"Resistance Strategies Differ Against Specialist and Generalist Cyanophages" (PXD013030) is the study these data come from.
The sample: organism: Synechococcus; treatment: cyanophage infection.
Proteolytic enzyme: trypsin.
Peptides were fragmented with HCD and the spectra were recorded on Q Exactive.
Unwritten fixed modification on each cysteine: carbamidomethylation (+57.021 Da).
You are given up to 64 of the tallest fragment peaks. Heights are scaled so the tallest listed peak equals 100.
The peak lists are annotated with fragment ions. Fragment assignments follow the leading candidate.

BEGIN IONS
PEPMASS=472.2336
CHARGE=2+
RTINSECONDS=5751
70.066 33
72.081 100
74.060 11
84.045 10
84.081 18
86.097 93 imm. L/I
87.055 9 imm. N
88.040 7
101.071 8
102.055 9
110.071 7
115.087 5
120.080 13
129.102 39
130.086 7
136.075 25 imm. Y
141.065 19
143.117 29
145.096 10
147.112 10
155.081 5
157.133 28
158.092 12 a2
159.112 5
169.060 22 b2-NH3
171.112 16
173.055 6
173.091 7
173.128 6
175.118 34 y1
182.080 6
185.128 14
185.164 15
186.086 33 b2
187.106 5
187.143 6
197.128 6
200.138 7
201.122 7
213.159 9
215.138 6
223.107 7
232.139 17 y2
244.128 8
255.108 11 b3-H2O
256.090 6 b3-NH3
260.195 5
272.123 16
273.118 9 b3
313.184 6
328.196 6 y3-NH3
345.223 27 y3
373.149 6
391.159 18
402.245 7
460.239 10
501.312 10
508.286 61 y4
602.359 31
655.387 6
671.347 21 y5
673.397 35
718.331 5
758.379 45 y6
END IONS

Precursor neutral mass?
Take the m/z, subtract 1.00728, multiply what remains by 2, and you get 942.453 Da.

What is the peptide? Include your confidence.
{"ANSYYLGR": 0.99}

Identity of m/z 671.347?
m/z 671.347 represents y5, namely the last 5 residues (YYLGR), charge 1+.

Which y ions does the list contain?
y1, y2, y3, y4, y5 and y6.

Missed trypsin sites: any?
Count: 0.